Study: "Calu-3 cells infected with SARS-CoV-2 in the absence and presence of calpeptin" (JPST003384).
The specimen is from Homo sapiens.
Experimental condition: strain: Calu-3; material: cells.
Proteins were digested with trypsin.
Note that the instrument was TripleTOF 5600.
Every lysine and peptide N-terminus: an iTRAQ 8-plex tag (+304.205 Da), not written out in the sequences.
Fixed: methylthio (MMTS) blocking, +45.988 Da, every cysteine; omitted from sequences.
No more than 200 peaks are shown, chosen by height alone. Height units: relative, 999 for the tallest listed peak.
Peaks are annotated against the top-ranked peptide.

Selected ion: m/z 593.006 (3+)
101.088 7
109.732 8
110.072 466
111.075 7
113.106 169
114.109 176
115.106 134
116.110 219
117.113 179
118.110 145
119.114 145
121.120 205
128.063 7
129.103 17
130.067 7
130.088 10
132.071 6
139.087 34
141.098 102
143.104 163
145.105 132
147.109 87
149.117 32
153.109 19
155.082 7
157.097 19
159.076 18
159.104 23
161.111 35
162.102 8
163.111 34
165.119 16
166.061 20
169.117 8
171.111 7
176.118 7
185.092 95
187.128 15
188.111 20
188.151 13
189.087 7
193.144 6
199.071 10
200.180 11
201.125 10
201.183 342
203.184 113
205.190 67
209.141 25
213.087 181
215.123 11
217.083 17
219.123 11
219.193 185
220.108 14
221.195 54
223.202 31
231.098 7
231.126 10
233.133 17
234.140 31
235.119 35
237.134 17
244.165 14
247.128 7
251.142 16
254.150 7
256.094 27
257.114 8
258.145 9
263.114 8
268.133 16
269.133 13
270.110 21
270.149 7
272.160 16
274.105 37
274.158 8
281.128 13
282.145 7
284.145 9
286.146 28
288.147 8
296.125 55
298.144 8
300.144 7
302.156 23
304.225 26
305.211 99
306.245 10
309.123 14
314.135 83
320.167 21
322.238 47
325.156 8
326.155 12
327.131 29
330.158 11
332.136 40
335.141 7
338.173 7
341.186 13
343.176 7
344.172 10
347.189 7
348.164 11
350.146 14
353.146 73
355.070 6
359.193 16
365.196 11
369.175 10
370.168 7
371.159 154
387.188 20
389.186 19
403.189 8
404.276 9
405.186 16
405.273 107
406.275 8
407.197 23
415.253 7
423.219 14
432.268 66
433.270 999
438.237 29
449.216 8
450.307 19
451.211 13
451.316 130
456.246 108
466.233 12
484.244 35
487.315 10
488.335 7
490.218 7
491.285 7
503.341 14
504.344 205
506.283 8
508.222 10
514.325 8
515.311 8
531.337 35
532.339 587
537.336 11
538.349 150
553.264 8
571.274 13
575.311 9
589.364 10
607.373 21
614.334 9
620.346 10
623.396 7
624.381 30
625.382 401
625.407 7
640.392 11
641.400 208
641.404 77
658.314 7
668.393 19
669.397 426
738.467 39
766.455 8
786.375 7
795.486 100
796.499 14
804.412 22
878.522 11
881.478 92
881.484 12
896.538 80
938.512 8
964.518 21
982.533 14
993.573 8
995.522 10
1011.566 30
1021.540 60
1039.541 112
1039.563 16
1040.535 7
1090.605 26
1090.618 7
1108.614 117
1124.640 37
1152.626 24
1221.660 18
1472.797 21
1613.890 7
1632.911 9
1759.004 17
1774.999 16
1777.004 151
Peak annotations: 110.07 immonium H, 111.08 immonium H 13C, 113.11 reporter, 114.11 reporter, 115.11 reporter, 116.11 reporter, 117.11 reporter, 118.11 reporter, 119.11 reporter, 121.12 reporter, 159.08 TG internal, 171.11 GI internal, 185.09 PD-CO internal, 189.09 DT-CO internal, 199.07 DT-H2O internal, 201.13 IS internal, 209.14 VH-CO internal, 213.09 PD internal, 217.08 DT internal, 235.12 HP internal, 237.13 VH internal, 254.15 TGI-H2O internal, 256.09 DTG-H2O internal, 258.15 GIS internal, 272.16 TGI internal, 274.11 DTG internal, 296.13 PDT-H2O internal, 305.21 intact tag, 314.14 PDT internal, 350.15 HPD internal, 359.19 TGIS internal, 371.16 PDTG internal, 387.19 DTGI internal, 405.27 a1+, 406.28 a1+ 13C, 433.27 b1+, 449.22 VHPD internal, 451.32 y1+, 504.34 a2+, 506.28 y7++, 514.33 b2-H2O+, 515.31 b2-NH3+, 532.34 b2+, 538.35 y2+, 571.27 PDTGIS internal, 607.37 y3-H2O+, 614.33 y9-H2O++, 625.38 y3+, 641.40 a3+, 669.40 b3+, 738.47 y4+, 766.46 b4+, 795.49 y5+, 878.52 y6-H2O+, 881.48 b5+, 896.54 y6+, 964.52 b6-H2O+, 982.53 b6+, 1011.57 y7+, 1021.54 b7-H2O+, 1039.54 b7+, 1090.61 y8-H2O+, 1108.61 y8+, 1124.64 a8+, 1152.63 b8+, 1221.66 b9-H2O+, 1777.00 p+
Possible peptides:
1. QVHPDTGISSK | very high
Modified residues: only the fixed ones
Formula: C63[13C]14H129N21[15N]2O24
Monoisotopic mass: 1775.9991 Da
Bond coverage: 10 of 10
Neutral mass: 1775.996 Da